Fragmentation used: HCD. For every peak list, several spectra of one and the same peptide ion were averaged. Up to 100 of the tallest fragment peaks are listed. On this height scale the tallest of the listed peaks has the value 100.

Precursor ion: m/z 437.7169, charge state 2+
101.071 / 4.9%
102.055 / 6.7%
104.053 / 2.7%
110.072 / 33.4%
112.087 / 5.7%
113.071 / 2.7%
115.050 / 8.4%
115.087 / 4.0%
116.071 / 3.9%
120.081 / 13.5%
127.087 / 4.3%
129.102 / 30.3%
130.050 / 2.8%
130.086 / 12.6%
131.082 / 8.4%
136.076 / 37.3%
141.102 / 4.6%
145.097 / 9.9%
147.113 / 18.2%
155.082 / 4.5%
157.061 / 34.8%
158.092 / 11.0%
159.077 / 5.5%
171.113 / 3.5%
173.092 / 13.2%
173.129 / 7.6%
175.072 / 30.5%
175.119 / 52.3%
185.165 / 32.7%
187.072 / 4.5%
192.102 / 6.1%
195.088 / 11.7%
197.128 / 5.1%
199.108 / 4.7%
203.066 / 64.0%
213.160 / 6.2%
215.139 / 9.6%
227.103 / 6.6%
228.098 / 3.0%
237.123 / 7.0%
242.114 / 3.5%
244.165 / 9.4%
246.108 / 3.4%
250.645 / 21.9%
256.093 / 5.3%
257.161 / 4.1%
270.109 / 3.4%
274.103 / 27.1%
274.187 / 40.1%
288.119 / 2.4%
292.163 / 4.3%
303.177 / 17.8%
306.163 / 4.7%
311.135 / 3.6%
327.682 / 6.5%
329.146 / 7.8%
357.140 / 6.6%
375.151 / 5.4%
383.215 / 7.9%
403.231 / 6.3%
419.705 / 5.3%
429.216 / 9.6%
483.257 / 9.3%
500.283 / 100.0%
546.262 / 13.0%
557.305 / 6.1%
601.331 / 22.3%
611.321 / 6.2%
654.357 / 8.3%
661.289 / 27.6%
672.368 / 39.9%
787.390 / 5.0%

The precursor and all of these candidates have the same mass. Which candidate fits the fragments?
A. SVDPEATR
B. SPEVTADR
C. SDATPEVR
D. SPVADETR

Choose C, SDATPEVR.

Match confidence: 0.99
Assignments: 175.119 y1; 274.187 y2; 403.231 y3; 500.283 y4; 250.645 y4 2+; 601.331 y5; 672.368 y6; 787.390 y7; 203.066 b2; 274.103 b3; 375.151 b4; 158.092 y1-NH3; 257.161 y2-NH3; 483.257 y4-NH3; 292.163 y5-H2O 2+; 654.357 y6-H2O; 327.682 y6-H2O 2+; 256.093 b3-H2O; 357.140 b4-H2O; 175.072 a2; 246.108 a3; 145.097 internal AT-CO; 155.082 internal AT-H2O; 159.077 internal DA-CO; 171.113 internal TP-CO; 173.092 internal AT; 187.072 internal DA; 199.108 internal TP; 227.103 internal PE; 270.109 internal DAT-H2O; 288.119 internal DAT; 102.055 E immonium; 112.087 R-NH3 immonium